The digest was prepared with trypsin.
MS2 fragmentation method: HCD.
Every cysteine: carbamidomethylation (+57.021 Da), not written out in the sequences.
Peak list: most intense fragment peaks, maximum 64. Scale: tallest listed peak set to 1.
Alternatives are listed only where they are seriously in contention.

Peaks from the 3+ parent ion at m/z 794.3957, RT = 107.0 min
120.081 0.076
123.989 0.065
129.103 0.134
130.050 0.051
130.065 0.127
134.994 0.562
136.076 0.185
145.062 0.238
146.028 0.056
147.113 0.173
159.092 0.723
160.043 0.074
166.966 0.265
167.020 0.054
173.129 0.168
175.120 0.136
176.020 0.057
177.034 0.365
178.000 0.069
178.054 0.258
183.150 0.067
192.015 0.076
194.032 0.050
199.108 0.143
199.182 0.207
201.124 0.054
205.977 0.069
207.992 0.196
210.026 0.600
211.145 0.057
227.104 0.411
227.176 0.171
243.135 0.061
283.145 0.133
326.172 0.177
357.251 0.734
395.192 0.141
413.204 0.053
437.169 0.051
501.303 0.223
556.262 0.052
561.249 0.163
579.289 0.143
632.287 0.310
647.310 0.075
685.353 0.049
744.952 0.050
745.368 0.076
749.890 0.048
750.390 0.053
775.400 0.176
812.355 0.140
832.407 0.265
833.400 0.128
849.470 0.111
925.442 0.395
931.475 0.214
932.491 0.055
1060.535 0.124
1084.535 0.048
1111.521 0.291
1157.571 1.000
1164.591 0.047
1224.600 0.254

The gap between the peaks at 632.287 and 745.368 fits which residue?
The distance between the peaks is 113.081, which fits the residue mass of leucine or isoleucine (L/I), 113.084.

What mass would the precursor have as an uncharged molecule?
2380.165 Da = 3 × (m/z − 1.00728).

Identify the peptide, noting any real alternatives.
WAHVSCALWIPEVSIACPER
Confidence: very strong, 99%

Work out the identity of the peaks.
| m/z | ion |
|---|---|
| 159.092 | imm. W |
| 175.120 | y1 |
| 326.172 | internal PEV |
| 413.204 | internal PEVS |
| 556.262 | b9++ |
| 561.249 | y4 |
| 579.289 | y10++ |
| 632.287 | y5 |
| 745.368 | y6 |
| 775.400 | b13++ |
| 812.355 | b7 |
| 832.407 | y7 |
| 925.442 | b8 |
| 931.475 | y8 |
| 1111.521 | b9 |
| 1157.571 | y10 |
| 1224.600 | b10 |

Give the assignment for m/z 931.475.
The signal at m/z 931.475 is annotated y8: the last 8 residues (VSIACPER), charge 1+.

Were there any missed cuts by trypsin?
It has none.

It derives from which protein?
Protein Jade-3 (JADE3, Q92613), residues 274 to 293.